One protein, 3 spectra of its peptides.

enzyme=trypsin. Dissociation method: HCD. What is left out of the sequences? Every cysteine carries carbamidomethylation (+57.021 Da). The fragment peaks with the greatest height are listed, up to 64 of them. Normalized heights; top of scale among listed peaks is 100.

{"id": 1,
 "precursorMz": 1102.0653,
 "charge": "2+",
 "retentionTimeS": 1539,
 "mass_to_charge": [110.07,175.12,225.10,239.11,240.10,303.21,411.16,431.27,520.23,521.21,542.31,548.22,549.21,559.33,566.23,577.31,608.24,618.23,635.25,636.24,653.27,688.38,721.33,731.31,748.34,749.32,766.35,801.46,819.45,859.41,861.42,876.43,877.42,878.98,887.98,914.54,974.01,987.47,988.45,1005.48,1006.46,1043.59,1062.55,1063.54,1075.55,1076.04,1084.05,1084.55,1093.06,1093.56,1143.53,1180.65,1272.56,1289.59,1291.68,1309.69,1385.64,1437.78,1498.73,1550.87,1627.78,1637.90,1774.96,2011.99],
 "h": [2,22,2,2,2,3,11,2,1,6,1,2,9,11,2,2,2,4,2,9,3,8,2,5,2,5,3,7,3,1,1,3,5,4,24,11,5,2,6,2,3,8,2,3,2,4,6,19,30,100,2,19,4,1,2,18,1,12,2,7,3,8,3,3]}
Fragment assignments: 175.12 [y1 +R] | 303.21 [y2 +K] | 431.27 [y3 +Q] | 559.33 [y4 +Q] | 688.38 [y5 +E] | 801.46 [y6 +L] | 914.54 [y7 +L] | 1043.59 [y8 +E] | 1180.65 [y9 +H] | 1309.69 [y10 +E] | 1437.78 [y11 +K] | 1550.87 [y12 +L] | 1637.90 [y13 +S] | 819.45 [y13++] | 1774.96 [y14 +H] | 887.98 [y14++] | 974.01 [y16++ +GD] | 566.23 [b5] | 653.27 [b6 +S] | 766.35 [b7 +L] | 1289.59 [b11] | 542.31 [y4-NH3] | 1291.68 [y10-H2O] | 878.98 [y14-H2O++] | 239.11 [b2-H2O] | 240.10 [b2-NH3] | 411.16 [b4-H2O] | 548.22 [b5-H2O] | 549.21 [b5-NH3] | 635.25 [b6-H2O] | 636.24 [b6-NH3] | 748.34 [b7-H2O] | 749.32 [b7-NH3] | 876.43 [b8-H2O] | 877.42 [b8-NH3] | 1005.48 [b9-H2O] | 1006.46 [b9-NH3] | 1143.53 [b10-NH3] | 1272.56 [b11-NH3] | 1385.64 [b12-NH3] | 1498.73 [b13-NH3] | 1627.78 [b14-NH3] | 2011.99 [b17-NH3] | 1093.06 [precursor-H2O++] | 1093.56 [precursor-NH3++] | 225.10 [int. HS] | 110.07 [H immonium]
Candidates:
1. QQGDHSLKEHELLEQQKR - secure

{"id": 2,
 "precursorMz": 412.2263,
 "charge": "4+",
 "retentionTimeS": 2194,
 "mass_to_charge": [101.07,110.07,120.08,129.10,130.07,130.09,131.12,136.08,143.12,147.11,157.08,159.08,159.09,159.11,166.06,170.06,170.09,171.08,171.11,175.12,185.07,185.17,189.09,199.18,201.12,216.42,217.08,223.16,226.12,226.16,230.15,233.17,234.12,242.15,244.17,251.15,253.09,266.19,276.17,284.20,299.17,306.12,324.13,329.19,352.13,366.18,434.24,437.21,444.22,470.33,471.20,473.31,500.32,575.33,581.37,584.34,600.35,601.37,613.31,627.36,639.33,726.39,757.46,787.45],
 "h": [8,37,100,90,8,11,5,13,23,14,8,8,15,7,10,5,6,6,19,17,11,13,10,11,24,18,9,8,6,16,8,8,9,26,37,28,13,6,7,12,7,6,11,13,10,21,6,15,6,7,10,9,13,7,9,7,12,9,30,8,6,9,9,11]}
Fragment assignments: 147.11 [y1 +K] | 244.17 [y2 +P] | 473.31 [y4 +TK] | 601.37 [y5 +Q] | 787.45 [y6 +W] | 251.15 [b2 +LH] | 366.18 [b3 +D] | 437.21 [b4 +A] | 129.10 [y1-H2O] | 130.09 [y1-NH3] | 226.16 [y2-H2O] | 584.34 [y5-NH3] | 223.16 [a2] | 324.13 [int. HDA] | 471.20 [int. HDAF] | 101.07 [Q immonium] | 110.07 [H immonium] | 120.08 [F immonium] | 159.09 [W immonium]
Candidates:
1. LHDAFFKWQTKPK - secure

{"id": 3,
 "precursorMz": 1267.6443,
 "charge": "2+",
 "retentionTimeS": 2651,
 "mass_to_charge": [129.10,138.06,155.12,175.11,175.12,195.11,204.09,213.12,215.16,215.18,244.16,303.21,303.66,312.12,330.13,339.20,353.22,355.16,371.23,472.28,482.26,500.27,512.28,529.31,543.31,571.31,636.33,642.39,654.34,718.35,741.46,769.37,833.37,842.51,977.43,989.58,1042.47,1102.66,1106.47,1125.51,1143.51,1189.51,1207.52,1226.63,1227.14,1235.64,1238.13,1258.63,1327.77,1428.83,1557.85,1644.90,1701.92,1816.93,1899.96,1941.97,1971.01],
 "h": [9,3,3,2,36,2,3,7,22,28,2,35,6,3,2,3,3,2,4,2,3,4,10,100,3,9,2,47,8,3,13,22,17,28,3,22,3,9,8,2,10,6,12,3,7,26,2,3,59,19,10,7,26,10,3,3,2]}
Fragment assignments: 175.12 [y1 +R] | 303.21 [y2 +K] | 529.31 [y4 +PE] | 642.39 [y5 +L] | 741.46 [y6 +V] | 842.51 [y7 +T] | 989.58 [y8 +F] | 1102.66 [y9 +L] | 1327.77 [y11 +PQ] | 1428.83 [y12 +T] | 1557.85 [y13 +E] | 1644.90 [y14 +S] | 1701.92 [y15 +G] | 1816.93 [y16 +D] | 371.23 [b3 +KIE] | 500.27 [b4 +E] | 571.31 [b5 +A] | 718.35 [b6 +M[+15.9949]] | 833.37 [b7 +D] | 977.43 [b9 +GS] | 1106.47 [b10 +E] | 1207.52 [b11 +T] | 512.28 [y4-NH3] | 353.22 [b3-H2O] | 482.26 [b4-H2O] | 654.34 [b6-CH4SO] | 769.37 [b7-CH4SO] | 1042.47 [b10-CH4SO] | 1143.51 [b11-CH4SO] | 1189.51 [b11-H2O] | 1941.97 [b18-CH4SO] | 472.28 [a4] | 543.31 [a5] | 1235.64 [precursor-CH4SO++] | 1258.63 [precursor-H2O++] | 312.12 [int. EEA-H2O] | 330.13 [int. EEA] | 339.20 [int. PQL]
Candidates:
1. KIEEAM[+15.9949]DGSETPQLFTVLPEKR - secure

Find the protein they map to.
Splicing factor 3B subunit 2 (SF3B2, Q13435, Homo sapiens).

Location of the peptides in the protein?
QQGDHSLKEHELLEQQKR (166-183), LHDAFFKWQTKPK (571-583), KIEEAMDGSETPQLFTVLPEKR (770-791).

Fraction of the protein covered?
Covered: 53 of 895 residues = 6%.